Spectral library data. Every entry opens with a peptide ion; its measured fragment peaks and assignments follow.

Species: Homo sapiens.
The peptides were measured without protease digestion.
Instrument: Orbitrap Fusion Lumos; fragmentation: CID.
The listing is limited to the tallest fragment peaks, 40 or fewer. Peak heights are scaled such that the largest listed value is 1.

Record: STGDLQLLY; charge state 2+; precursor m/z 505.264
151.081,0.042;
165.055,0.101;
178.258,0.138;
182.081,0.441 y1;
217.082,0.043;
227.175,0.059 int LL;
281.051,0.039;
283.048,0.056;
295.165,0.147 y2;
299.062,0.040;
301.059,0.057;
361.135,0.043 b4;
386.217,0.078;
401.182,0.064;
408.249,0.472 y3;
414.726,0.114;
415.181,0.044;
417.036,0.043;
453.234,0.054;
456.210,0.044 b5-H2O;
460.306,0.127;
474.220,0.217 b5;
483.217,0.042;
487.264,0.066;
487.353,0.136;
489.056,0.072;
536.308,0.262 y4;
538.278,0.088;
584.269,0.065 b6-H2O;
591.820,0.056;
602.278,0.509 b6;
648.363,0.293;
679.338,0.037;
697.353,0.043 b7-H2O;
699.383,0.059;
715.363,0.190 b7;
792.426,0.129;
810.437,0.229 b8-H2O;
827.375,0.044;
828.447,1.000 b8
Confidence: 95%

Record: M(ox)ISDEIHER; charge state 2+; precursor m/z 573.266
178.260,0.769;
223.155,0.131;
233.131,0.368 a2;
251.150,0.262;
261.126,0.129 b2;
292.129,0.114;
293.113,0.128;
304.161,0.161 y2;
422.219,0.190;
441.220,0.355 y3;
465.738,0.194;
474.250,0.226;
480.751,0.069;
482.767,0.209;
483.262,0.104;
486.731,0.162;
527.252,0.152;
532.754,0.308;
537.288,0.063;
541.267,1.000 parent-CH4SO++;
548.762,0.134;
554.305,0.166 y4;
554.695,0.182;
554.741,0.119;
554.822,0.112;
554.871,0.069;
555.260,0.149;
555.376,0.121;
555.742,0.187;
555.783,0.126;
564.732,0.068;
581.708,0.174;
683.347,0.240 y5;
707.421,0.123;
798.372,0.267 y6;
809.388,0.126;
836.464,0.273;
867.395,0.070 y7-H2O;
885.406,0.954 y7;
895.452,0.417
Confidence: 99%

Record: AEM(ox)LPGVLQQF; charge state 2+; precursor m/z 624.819
178.254,0.042;
178.264,0.075;
294.144,0.053 y2;
348.122,0.148 b3;
370.209,0.018 int LQQ;
404.193,0.038 y3-H2O;
404.259,0.031;
405.176,0.034 y3-NH3;
418.165,0.019;
422.203,0.105 y3;
422.269,0.145;
433.211,0.087 a4;
440.279,0.329;
456.275,0.021;
457.277,0.056;
458.258,0.026;
458.290,1.000;
461.206,0.460 b4;
483.172,0.038;
518.260,0.017 y4-NH3;
535.287,0.489 y4;
542.275,0.037;
554.209,0.203;
558.261,0.023 b5;
571.320,0.047;
589.331,0.188;
592.821,0.023 parent-CH4SO++;
594.310,0.019;
602.238,0.028;
606.262,0.019;
606.320,0.032;
607.252,0.025;
607.341,0.785;
652.211,0.019;
691.378,0.025 y6;
714.349,0.566 b7;
788.430,0.922 y7;
827.433,0.223 b8;
901.517,0.021 y8;
955.493,0.057 b9
Confidence: 99%

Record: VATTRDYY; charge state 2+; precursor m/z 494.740
151.086,0.103;
165.055,0.092;
171.113,0.138 b2;
178.262,0.220;
182.081,0.309 y1;
203.103,0.062 int TT;
219.149,0.147;
247.143,0.081;
345.144,0.147 y2;
371.167,0.144;
390.206,0.107;
391.677,0.263;
395.198,0.232 b7-H2O++;
400.223,0.068;
400.682,0.381 y6-H2O++;
409.687,0.171 y6++;
436.200,0.458 y7-H2O++;
462.237,0.092;
463.750,0.309;
464.214,0.403;
471.304,0.067;
476.729,0.848;
555.308,0.074;
560.314,0.094;
613.266,0.082;
616.273,0.086 y4;
619.282,0.126;
626.326,0.075 b6-H2O;
632.324,0.065;
644.336,0.103 b6;
687.367,0.129;
717.321,0.157 y5;
741.327,0.331;
753.427,0.073;
786.437,0.227;
789.389,0.190 b7-H2O;
807.400,0.713 b7;
818.368,1.000 y6;
871.395,0.177 y7-H2O;
889.407,0.109 y7
Confidence: 99%

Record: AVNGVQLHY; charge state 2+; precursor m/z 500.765
143.118,0.079 a2;
151.085,0.076;
171.113,0.104 b2;
178.263,0.127;
219.149,0.077;
247.144,0.069;
271.140,0.067 int VNG;
285.156,0.082 b3;
319.140,0.124 y2;
342.177,0.073 b4;
345.250,0.085;
380.234,0.096;
415.712,0.555 y7++;
424.218,0.086 b5-NH3;
432.224,0.165 y3;
441.246,0.127 b5;
444.318,0.169;
453.199,0.146;
454.711,0.419;
463.716,0.127;
476.883,0.126;
480.882,0.071;
540.266,0.104;
542.273,0.069 y4-H2O;
543.386,0.171;
549.267,0.147;
560.283,0.448 y4;
598.330,0.098;
639.335,0.086;
655.353,0.150;
659.354,0.133 y5;
678.308,0.082;
716.373,0.344 y6;
754.421,0.188;
759.462,0.129;
761.347,0.080;
779.357,0.141;
813.389,0.117 y7-NH3;
830.416,1.000 y7;
884.484,0.118
Confidence: 99%

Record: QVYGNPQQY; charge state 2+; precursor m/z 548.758
151.085,0.103;
178.259,0.190;
182.081,0.248 y1;
226.118,0.141 int PQ;
292.129,0.259 y2-H2O;
293.113,0.221 y2-NH3;
303.144,0.073;
310.139,0.371 y2;
335.134,0.132 int YGN;
354.176,0.298 int PQQ;
374.171,0.057 b3-NH3;
394.190,0.208;
402.703,0.060;
434.770,0.184;
439.729,0.109;
449.214,0.120;
449.706,0.235;
458.219,0.789;
475.238,0.065;
491.314,0.070;
517.237,0.090 y4-H2O;
518.222,0.273 y4-NH3;
526.243,0.062;
528.208,0.078;
530.744,0.119;
531.105,0.061;
531.235,0.188;
535.250,0.101 y4;
544.250,0.075 b5-H2O;
562.261,1.000 b5;
654.336,0.085;
706.314,0.121 y6;
767.418,0.070;
770.348,0.090 b7-NH3;
787.373,0.409 b7;
896.463,0.056;
897.391,0.084;
898.407,0.116 b8-NH3;
911.426,0.079;
915.431,0.653 b8
Confidence: 99%